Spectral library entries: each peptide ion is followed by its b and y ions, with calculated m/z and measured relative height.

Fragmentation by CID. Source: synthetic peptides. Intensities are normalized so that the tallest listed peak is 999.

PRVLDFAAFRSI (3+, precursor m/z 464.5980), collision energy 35
132.102 (1) y1
219.134 (104) y2
233.660 (5) b4 2+
254.161 (11) b2
261.655 (70) y4 2+
291.174 (85) b5 2+
297.174 (368) y5 2+
332.692 (156) y6 2+
353.230 (15) b3
364.708 (218) b6 2+
375.235 (133) y3
400.227 (731) b7 2+
406.227 (91) y7 2+
435.745 (468) b8 2+
466.314 (2) b4
509.279 (74) b9 2+
520.282 (1) y9 2+
522.303 (891) y4
581.341 (157) b5
587.330 (100) b10 2+
593.341 (999) y5
630.846 (105) b11 2+
647.867 (4) y11 2+
664.378 (113) y6
728.409 (200) b6
799.446 (217) b7
811.446 (16) y7
870.483 (39) b8
926.473 (1) y8

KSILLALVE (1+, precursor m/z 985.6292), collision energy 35
329.218 (6) b3
360.213 (1) y3
431.250 (1) y4
442.302 (21) b4
544.334 (3) y5
555.386 (86) b5
626.424 (147) b6
657.418 (8) y6
739.508 (450) b7
770.502 (3) y7
838.576 (999) b8
857.534 (3) y8

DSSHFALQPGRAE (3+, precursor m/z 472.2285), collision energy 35
148.060 (20) y1
188.103 (4) y3 2+
203.066 (5) b2
214.082 (2) b4 2+
219.098 (7) y2
265.140 (250) y5 2+
290.098 (2) b3
323.135 (4) b6 2+
329.169 (23) y6 2+
375.199 (6) y3
379.677 (174) b7 2+
385.711 (16) y7 2+
421.230 (10) y8 2+
427.157 (9) b4
432.220 (38) y4
443.706 (999) b8 2+
492.233 (14) b9 2+
494.764 (1) y9 2+
520.743 (3) b10 2+
529.273 (903) y5
563.294 (2) y10 2+
574.226 (5) b5
598.794 (12) b11 2+
606.810 (7) y11 2+
634.313 (102) b12 2+
645.263 (38) b6
650.326 (9) y12 2+
657.331 (22) y6
758.347 (68) b7
770.416 (2) y7
886.405 (76) b8

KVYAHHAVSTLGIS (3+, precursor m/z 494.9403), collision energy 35
196.121 (1) b3 2+
219.134 (11) y2
228.171 (3) b2
276.155 (10) y3
300.169 (4) b5 2+
368.698 (7) b6 2+
389.239 (6) y4
391.234 (3) b3
404.217 (12) b7 2+
442.745 (47) y9 2+
453.751 (36) b8 2+
462.271 (9) b4
490.287 (1) y5
497.267 (1) b9 2+
511.275 (6) y10 2+
577.319 (6) y6
599.330 (9) b5
604.333 (71) b11 2+
628.325 (4) y12 2+
632.844 (453) b12 2+
676.388 (28) y7
677.859 (31) y13 2+
689.385 (999) b13 2+
736.389 (2) b6
747.425 (53) y8
807.426 (1) b7
884.484 (7) y9
906.494 (1) b8
993.526 (1) b9
1021.543 (1) y10
1264.680 (1) b12